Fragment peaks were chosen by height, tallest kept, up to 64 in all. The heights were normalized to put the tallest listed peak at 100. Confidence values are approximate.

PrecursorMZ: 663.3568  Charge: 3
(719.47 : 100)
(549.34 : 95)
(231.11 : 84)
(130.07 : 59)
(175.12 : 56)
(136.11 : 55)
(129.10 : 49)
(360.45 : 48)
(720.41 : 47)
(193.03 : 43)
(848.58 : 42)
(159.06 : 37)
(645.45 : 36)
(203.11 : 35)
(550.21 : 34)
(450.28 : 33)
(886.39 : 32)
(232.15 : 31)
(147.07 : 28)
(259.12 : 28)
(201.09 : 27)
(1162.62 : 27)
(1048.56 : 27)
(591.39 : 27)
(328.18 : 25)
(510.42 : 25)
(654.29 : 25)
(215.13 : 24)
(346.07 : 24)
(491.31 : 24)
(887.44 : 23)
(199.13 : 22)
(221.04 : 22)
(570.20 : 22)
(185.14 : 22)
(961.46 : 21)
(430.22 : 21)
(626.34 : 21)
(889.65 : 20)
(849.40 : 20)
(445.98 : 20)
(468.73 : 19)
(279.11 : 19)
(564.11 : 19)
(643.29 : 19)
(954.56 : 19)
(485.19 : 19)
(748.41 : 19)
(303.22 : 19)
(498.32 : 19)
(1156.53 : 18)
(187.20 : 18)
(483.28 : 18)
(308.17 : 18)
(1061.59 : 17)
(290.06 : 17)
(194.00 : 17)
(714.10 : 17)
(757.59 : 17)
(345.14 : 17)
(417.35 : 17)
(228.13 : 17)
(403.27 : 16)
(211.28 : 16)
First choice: TTSNAHTLTGDGLGIVFRK [almost certain, 99%]
Modified residues: none
Formula: C86H142N26O28
Matched intensity: 39%
Observed mass: 1987.049 Da
Peak labels:
129.10	y1-18
130.07	y1-17
147.07	y1
175.12	a2
185.14	b2-18
203.11	b2
290.06	b3
303.22	y2
360.45	y6^2
450.28	y3
549.34	y4
626.34	b13-18^2
645.45	y5-17
719.47	y6
748.41	y14-18^2
757.59	y14^2
889.65	y8
1061.59	y10
1156.53	b12
1162.62	y11

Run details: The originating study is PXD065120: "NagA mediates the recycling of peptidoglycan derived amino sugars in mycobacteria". organism=Mycolicibacterium smegmatis. Experimental condition: material: whole cells; medium: Middlebrook 7H9; time: mid-exponential phase (OD600 0.8); genotype: nagA deletion mutant. The digest was prepared with trypsin. Measured on Orbitrap Fusion. The fragment scans are low resolution (about ±0.5 m/z).